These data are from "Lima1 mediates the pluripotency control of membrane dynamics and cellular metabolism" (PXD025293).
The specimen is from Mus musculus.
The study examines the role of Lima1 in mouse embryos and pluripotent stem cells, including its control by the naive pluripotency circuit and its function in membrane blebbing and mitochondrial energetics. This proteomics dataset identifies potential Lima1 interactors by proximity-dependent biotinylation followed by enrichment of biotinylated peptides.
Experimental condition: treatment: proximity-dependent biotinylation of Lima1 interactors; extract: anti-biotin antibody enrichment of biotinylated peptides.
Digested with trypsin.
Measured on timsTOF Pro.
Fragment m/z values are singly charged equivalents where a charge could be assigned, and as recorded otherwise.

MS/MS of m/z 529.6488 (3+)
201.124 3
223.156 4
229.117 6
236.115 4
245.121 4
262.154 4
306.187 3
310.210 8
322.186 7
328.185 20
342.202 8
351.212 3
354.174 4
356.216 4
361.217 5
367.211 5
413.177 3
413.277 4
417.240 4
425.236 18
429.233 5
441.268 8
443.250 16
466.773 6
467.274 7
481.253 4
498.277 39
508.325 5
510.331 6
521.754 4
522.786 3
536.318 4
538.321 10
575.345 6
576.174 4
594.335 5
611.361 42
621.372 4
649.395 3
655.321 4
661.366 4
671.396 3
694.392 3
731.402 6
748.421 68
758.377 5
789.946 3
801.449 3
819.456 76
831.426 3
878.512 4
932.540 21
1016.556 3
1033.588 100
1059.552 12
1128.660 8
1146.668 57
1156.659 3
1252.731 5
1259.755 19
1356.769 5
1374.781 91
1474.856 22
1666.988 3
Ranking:
#1 LVDLLTLAHLHVSR [99%]
PTMs: none | Formula: C72H123N21O19 | Mass error: -3.7 ppm | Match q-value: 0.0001 | Protein: DnaJ heat shock protein family (Hsp40) member C13 (Dnajc13, D4AFX7) | Location: 944-957 | Species: Mus musculus
Assignments:
262.154  y2
361.217  y3
498.277  y4
611.361  y5
306.187  y5++
748.421  y6
819.456  y7
932.540  y8
466.773  y8++
1033.588  y9
1146.668  y10
1259.755  y11
1374.781  y12
328.185  b3
441.268  b4
245.121  y2-NH3
481.253  y4-NH3
594.335  y5-NH3
731.402  y6-NH3
801.449  y7-H2O
1016.556  y9-NH3
1128.660  y10-H2O
621.372  y11-H2O++
1356.769  y12-H2O
413.277  a4
201.124  int. DL-CO
229.117  int. DL
322.186  int. LAH
342.202  int. DLL
443.250  int. DLLT
467.274  y8++ isotope